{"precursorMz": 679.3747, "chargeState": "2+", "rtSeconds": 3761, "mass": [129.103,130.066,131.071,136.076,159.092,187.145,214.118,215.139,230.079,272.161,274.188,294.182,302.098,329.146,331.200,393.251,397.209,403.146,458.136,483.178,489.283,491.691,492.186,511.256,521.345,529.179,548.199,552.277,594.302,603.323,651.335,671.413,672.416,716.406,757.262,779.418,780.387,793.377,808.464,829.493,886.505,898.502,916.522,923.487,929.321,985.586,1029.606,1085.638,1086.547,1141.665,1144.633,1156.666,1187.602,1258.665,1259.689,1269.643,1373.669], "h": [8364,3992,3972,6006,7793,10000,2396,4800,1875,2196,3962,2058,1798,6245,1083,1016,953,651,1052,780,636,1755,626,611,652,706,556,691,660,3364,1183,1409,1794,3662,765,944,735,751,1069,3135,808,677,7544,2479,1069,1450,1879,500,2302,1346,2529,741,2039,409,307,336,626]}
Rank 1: VNDLSLINNISR (99%)
Modified residues: none; Molecular formula: C57H100N18O20; Calculated mass: 1356.7361 Da; Precursor error: -0.9 ppm; Species: Plasmodium falciparum; Order taken from the database: N9-R12
Annotation:
b2+ 214.118
b3+ 329.146
y4+ 489.283
b5-H2O+ 511.256
y5+ 603.323
y6+ 716.406
y7+ 829.493
y8+ 916.522
y9+ 1029.606
y10+ 1144.633
y11+ 1258.665

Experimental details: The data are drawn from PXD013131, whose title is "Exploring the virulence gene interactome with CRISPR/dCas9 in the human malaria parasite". Organism(s): Plasmodium falciparum 3D7. Recorded for this sample: strain: 3D7. The protein sample was treated with trypsin for digestion. Tandem mass spectra were obtained on Q Exactive HF-X by means of HCD fragmentation.